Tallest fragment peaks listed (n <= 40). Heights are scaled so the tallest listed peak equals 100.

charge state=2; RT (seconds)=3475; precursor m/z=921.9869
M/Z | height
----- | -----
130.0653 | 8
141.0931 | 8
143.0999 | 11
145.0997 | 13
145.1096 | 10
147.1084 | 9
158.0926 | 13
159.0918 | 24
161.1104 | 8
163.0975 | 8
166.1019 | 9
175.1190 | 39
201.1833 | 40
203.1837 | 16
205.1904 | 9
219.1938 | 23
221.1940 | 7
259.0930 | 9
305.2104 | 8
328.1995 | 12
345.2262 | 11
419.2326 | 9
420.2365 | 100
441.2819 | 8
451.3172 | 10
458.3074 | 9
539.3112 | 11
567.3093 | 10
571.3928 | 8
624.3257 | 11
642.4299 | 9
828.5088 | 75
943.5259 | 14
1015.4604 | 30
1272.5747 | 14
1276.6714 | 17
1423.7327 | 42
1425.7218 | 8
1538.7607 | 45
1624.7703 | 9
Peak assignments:
mz,ion
158.0926,y1-NH3
159.0918,W immonium
175.1190,y1
305.2104,cleaved tag
328.1995,y3-NH3
345.2262,y3
420.2365,b1
441.2819,y4-NH3
458.3074,y4
539.3112,a2
567.3093,b2
571.3928,y5
624.3257,b3
642.4299,y6
828.5088,y7
943.5259,y8
1015.4604,b6
1272.5747,b8
1276.6714,y11
1423.7327,y12
Peptide matches:
1. [iTRAQ8plex]-DFGFEDWALLGLR, probability 99%
Monoisotopic mass: 1841.9619 Da | Precursor mass error: -1.4 ppm | Bonds covered: 10 of 12 | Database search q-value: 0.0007 | From protein: B30.2/SPRY domain-containing protein (PCOR1329_LOCUS28676, A0ABN9SCY6) | Location: 638-650 | Order not fixed by the main ion series: F4-E5, G11-L12

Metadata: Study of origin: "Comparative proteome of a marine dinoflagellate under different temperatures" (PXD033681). The biological material was derived from Prorocentrum donghaiense. Experimental condition: material: cells; medium: K medium in filtered seawater (30 psu); itraq mix: 19, 22, 25 and 28 °C, two biological replicates each. Proteins were subjected to digestion with trypsin. The spectra come from Q Exactive, and fragmentation was by HCD.